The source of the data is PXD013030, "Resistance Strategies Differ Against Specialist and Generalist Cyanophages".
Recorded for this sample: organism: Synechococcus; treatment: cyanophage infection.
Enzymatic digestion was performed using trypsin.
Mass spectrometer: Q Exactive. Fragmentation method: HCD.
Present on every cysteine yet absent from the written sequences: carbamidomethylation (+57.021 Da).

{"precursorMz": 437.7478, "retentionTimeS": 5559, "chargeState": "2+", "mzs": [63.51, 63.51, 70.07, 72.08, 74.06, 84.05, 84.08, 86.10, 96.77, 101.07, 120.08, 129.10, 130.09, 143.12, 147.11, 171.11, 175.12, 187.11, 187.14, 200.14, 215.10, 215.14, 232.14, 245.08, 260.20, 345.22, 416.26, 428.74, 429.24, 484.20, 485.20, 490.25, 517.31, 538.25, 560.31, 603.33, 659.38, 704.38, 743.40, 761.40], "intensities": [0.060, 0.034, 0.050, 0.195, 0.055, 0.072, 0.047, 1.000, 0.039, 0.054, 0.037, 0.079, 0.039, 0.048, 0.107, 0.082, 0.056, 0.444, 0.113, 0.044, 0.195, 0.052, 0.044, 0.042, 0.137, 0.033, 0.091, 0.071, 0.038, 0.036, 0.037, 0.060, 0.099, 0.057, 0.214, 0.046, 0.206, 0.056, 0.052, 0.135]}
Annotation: 74.06 immonium T | 84.08 immonium K-NH3 | 86.10 immonium L/I | 129.10 y1-H2O | 130.09 y1-NH3 | 143.12 a2 | 147.11 y1 | 171.11 b2 | 187.14 int TI-CO | 215.14 int TI | 260.20 y2 | 428.74 parent-H2O++ | 429.24 parent-NH3++ | 490.25 y4 | 603.33 y5 | 704.38 y6 | 743.40 y7-H2O | 761.40 y7
Plausible peptides:
1. LGTIDDIK | confident, 99%
Share of listed intensity explained: 51% | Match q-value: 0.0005 | Order not shown by the fragments: none